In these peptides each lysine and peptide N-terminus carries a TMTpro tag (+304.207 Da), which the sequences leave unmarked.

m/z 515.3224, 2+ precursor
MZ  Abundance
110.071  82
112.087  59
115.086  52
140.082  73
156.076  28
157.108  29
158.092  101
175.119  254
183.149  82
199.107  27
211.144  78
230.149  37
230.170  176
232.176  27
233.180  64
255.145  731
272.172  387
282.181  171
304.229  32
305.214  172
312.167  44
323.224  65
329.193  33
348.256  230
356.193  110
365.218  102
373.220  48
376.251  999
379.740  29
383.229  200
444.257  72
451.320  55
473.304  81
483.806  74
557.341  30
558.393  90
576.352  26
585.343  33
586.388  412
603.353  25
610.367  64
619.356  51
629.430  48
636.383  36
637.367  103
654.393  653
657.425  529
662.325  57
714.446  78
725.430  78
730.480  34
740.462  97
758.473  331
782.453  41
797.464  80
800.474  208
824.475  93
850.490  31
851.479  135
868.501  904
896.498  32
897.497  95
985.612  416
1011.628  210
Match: APLATPR [0.99]
Elemental formula: C40[13C]7H81N11[15N]2O12
Calculated mass: 1028.6303 Da
Bond coverage: 6 of 6
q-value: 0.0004
Source protein: NAD-dependent protein deacetylase sirtuin-2 (Sirt2, Q8VDQ8)
Measured neutral mass: 1028.630 Da
Residues whose order the peaks leave open: none
Identified fragments: 112.087 -> immonium R-NH3 | 157.108 -> y1-H2O | 158.092 -> y1-NH3 | 175.119 -> y1 | 183.149 -> internal-PL-CO | 199.107 -> internal-TP | 211.144 -> internal-PL | 255.145 -> y2-NH3 | 272.172 -> y2 | 282.181 -> internal-PLA | 305.214 -> cleaved tag | 348.256 -> a1 | 356.193 -> y3-NH3 | 373.220 -> y3 | 376.251 -> b1 | 383.229 -> internal-PLAT | 444.257 -> y4 | 473.304 -> b2 | 557.341 -> y5 | 558.393 -> a3 | 586.388 -> b3 | 629.430 -> a4 | 636.383 -> y6-H2O | 637.367 -> y6-NH3 | 654.393 -> y6 | 657.425 -> b4 | 730.480 -> a5 | 740.462 -> b5-H2O | 758.473 -> b5

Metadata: The material is from Mus musculus. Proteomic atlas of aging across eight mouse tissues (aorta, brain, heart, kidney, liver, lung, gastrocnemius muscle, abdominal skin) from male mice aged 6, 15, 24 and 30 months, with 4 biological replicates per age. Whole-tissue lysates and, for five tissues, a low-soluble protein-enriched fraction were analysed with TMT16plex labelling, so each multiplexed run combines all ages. Sample conditions: strain: C57BL/6J; genotype: wild type; mixed in run: ages 6, 15, 24 and 30 months. The proteins had been digested by trypsin. MS/MS acquired on Orbitrap Fusion Lumos.